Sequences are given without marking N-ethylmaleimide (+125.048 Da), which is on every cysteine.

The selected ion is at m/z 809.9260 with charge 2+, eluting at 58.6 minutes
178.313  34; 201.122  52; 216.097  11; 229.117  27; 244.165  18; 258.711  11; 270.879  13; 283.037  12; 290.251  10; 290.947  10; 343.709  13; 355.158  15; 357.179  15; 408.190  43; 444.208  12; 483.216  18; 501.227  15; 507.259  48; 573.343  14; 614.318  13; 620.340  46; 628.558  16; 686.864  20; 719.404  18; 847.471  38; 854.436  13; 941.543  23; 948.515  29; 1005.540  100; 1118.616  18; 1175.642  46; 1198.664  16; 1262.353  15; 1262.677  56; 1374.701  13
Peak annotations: a2+ (201.122) | int. QS (216.097) | b2+ (229.117) | b3+ (357.179) | y3+ (408.190) | b4+ (444.208) | b5-H2O+ (483.216) | b5+ (501.227) | y4+ (507.259) | b6+ (614.318) | y5+ (620.340) | y14-H2O++ (686.864) | y6+ (719.404) | y8+ (847.471) | y10-CH4SO+ (941.543) | y9+ (948.515) | y10+ (1005.540) | y11+ (1118.616) | y12+ (1175.642) | y13+ (1262.677)
Proposed sequence: DLQSGLGTGAVIVM[Oxidation]NK
Match probability: 99%
Modified residues: oxidation on M14
Calculated mass: 1617.8396 Da
Bond coverage: 11 of 15
Measured neutral mass: 1617.837 Da
Residues the ladder does not order: D1-L2, G9-A10, M14-K16

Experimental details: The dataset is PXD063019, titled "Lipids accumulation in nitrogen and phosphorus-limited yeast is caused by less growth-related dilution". The study covers Yarrowia lipolytica and Rhodotorula toruloides. Sample conditions: strain: IFO0880; material: cells; method: label-free data-dependent acquisition, Orbitrap Fusion Lumos. The proteins underwent trypsin digestion. Method used for fragmentation: HCD.